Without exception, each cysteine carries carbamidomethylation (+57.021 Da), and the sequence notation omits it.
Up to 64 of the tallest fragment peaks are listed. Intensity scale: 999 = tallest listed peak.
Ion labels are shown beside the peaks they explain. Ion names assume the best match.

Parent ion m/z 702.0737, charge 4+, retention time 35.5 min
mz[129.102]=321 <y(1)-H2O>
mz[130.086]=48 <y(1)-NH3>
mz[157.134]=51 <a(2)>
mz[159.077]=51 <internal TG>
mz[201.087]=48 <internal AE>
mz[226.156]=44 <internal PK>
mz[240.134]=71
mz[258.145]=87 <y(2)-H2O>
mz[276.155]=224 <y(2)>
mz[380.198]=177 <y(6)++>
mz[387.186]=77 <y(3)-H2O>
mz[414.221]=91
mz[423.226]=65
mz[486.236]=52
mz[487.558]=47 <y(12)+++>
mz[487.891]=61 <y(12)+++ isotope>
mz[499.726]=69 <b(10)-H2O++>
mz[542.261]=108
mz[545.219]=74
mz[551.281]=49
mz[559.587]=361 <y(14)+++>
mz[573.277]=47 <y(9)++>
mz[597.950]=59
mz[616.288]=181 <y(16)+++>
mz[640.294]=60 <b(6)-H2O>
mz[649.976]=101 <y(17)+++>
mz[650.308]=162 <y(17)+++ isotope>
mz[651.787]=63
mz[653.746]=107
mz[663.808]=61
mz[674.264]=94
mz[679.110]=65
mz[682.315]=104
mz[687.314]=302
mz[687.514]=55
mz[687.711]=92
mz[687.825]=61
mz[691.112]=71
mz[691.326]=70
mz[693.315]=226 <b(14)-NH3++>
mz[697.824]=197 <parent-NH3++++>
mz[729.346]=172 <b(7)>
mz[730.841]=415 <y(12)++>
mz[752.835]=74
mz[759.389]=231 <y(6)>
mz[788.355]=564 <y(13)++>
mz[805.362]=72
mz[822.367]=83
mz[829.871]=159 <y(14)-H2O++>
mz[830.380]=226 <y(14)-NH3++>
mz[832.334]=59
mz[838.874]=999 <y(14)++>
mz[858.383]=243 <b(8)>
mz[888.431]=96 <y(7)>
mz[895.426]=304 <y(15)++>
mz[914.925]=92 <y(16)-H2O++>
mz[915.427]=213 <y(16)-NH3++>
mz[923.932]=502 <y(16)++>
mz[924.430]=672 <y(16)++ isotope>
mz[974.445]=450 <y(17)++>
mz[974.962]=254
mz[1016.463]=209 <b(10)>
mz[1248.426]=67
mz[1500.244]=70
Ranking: {"ALKDDDAETGLTDGEEKEEPKEEEK": 0.90}
PTMs: none; Calculated mass: 2804.2723 Da; Precursor mass error: -2.4 ppm; Intensity explained: 77%; Backbone bonds with an ion: 11 of 24; Protein match: Synaptotagmin-1 (SYT1, P21579); Neutral mass: 2804.266 Da; Residues whose order the peaks leave open: A1-A7, G14-E16, K17-E18, P20-E23, E24-K25

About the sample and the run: The sample analysed here came from Homo sapiens. Fragmentation mode: HCD.